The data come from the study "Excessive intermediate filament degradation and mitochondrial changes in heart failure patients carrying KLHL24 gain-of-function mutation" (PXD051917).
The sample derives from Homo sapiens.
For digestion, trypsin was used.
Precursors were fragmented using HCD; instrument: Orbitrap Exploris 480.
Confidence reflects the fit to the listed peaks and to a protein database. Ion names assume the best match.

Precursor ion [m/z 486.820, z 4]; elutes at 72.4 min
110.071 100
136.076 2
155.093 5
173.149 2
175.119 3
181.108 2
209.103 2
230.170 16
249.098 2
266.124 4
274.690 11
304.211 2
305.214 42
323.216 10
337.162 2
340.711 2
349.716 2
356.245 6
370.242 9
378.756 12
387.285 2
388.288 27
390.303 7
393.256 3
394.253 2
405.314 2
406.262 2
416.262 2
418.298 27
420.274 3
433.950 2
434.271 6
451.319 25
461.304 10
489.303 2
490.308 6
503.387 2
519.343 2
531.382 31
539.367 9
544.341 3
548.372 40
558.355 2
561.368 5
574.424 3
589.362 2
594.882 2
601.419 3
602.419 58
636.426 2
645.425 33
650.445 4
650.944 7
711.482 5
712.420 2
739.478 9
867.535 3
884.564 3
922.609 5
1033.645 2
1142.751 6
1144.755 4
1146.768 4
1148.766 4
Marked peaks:
110.071	imm. H
181.108	int. AH-CO
209.103	int. AH
266.124	int. HQ
274.690	y2++
305.214	cleaved tag
323.216	y3++
337.162	int. AHQ
370.242	b4++
390.303	a1+
418.298	b1+
433.950	b6+++
434.271	b5++
451.319	y1+
503.387	a2+
531.382	b2+
539.367	y4++
548.372	y2+
561.368	int. QK(+304.21)
574.424	a3+
594.882	y5-NH3++
602.419	b3+
645.425	y3+
711.482	a4+
739.478	b4+
867.535	b5+
ID: (+304.21)-LLAHQK(+304.21)PPK(+304.21)
ID confidence: 99%
Other candidates: none
Mods: a TMTpro tag on the N-terminus, a TMTpro tag on K6 and a TMTpro tag on K9; Calculated mass: 1943.2502 Da; Bonds covered: 8 of 8; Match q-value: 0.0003; Protein match: ATP-dependent 6-phosphofructokinase, liver type (PFKL, P17858); Protein positions: 387-395; Taxon: Homo sapiens